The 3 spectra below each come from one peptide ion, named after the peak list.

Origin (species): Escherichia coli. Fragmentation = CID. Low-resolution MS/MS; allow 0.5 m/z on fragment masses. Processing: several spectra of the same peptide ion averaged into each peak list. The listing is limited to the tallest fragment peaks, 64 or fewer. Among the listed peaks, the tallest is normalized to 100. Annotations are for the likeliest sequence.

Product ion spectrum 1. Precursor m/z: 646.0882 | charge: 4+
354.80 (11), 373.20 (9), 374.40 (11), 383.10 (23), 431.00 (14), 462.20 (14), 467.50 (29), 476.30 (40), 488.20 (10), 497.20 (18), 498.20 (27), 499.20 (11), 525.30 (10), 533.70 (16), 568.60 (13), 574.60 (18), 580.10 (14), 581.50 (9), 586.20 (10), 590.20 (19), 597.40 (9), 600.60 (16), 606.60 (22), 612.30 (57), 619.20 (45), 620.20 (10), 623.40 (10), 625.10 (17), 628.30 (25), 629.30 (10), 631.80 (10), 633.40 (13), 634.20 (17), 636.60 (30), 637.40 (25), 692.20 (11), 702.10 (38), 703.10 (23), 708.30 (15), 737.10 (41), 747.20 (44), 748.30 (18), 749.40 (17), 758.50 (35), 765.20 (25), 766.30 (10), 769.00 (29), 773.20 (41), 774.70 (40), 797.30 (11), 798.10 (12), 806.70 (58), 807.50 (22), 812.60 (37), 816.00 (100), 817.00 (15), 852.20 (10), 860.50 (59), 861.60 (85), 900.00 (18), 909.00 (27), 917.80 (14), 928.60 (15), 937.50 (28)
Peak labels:
373.20	y3
619.20	y5
747.20	y6
860.50	y7
702.10	y12++
758.50	y13++
816.00	y14++
937.50	y16++
580.10	b5
708.30	b6
765.20	b7
383.10	b7++
476.30	b8++
533.70	b9++
590.20	b10++
797.30	b14++
861.60	b15++
917.80	b16++
612.30	b16+++
737.10	b19+++
774.70	b20+++
812.60	b21+++
909.00	y15++ or b16-H2O++
620.20	y5 M+1
748.30	y6 M+1
766.30	b7 M+1
Proposed peptide: HWAANQGWDLNKDGQIQFVLLK
Reliability: 0.99
Taxon: Escherichia coli

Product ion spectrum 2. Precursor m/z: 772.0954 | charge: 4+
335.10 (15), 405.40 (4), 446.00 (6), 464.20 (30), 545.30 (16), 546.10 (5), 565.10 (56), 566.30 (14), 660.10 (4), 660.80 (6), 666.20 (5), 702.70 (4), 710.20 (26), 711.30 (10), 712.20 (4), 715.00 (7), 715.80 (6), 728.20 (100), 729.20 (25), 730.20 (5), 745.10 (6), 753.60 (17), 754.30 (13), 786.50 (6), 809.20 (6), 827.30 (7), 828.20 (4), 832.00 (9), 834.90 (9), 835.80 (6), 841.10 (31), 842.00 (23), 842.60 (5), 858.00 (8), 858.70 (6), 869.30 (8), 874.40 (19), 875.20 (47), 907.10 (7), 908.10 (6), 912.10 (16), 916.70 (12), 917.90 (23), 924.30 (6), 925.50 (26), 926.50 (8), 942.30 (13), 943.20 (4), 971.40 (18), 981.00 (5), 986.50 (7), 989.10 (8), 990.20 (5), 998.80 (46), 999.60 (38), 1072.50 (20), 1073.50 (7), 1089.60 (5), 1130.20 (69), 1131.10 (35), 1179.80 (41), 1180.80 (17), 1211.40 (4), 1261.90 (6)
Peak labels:
335.10	y2
464.20	y3
565.10	y4
728.20	y5
827.30	y6
942.30	y7
1089.60	y8
907.10	y14++
545.30	b5
702.70	b13++
925.50	b17++
998.80	b18++
1072.50	b19++
1130.20	b20++
1179.80	b21++
917.90	b24+++
971.40	b25+++
710.20	y5-H2O
869.30	b9-H2O
841.10	y13++ or b22+++
916.70	b17-H2O++ or b17-NH3++
711.30	y5-H2O M+1
729.20	y5 M+1
828.20	y6 M+1
943.20	y7 M+1
Proposed peptide: KDAMVPMGGLLC[+57.0215]MKDDSFFDVYTEC[+57.0215]R
Reliability: 0.99
Taxon: Escherichia coli

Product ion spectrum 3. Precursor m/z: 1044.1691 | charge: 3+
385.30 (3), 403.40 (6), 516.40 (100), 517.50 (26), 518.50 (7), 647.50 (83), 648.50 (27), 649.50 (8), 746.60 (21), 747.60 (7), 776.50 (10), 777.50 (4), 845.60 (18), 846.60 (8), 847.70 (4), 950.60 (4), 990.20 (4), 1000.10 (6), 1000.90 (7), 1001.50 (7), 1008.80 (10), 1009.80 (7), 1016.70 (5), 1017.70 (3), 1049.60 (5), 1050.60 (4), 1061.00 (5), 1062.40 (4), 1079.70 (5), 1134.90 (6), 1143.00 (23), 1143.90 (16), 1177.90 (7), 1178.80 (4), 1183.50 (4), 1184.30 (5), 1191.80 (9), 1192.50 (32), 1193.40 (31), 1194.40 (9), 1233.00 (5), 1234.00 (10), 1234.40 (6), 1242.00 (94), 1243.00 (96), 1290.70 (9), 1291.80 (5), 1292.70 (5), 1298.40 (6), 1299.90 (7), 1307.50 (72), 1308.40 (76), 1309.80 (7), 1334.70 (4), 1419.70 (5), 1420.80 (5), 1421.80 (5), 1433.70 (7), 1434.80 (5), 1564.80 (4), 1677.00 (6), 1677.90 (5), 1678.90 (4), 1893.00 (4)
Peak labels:
516.40	y4
647.50	y5
746.60	y6
845.60	y7
1008.80	y8
1079.70	y9
1243.00	b24++
1308.40	b25++
1184.30	b23-H2O++
1234.00	b24-H2O++
517.50	y4 M+1
648.50	y5 M+1
747.60	y6 M+1
1009.80	y8 M+1
Proposed peptide: MMLTDSVSSVQIEDAASQSAAYVVMPMRL
Reliability: 0.90
Taxon: Escherichia coli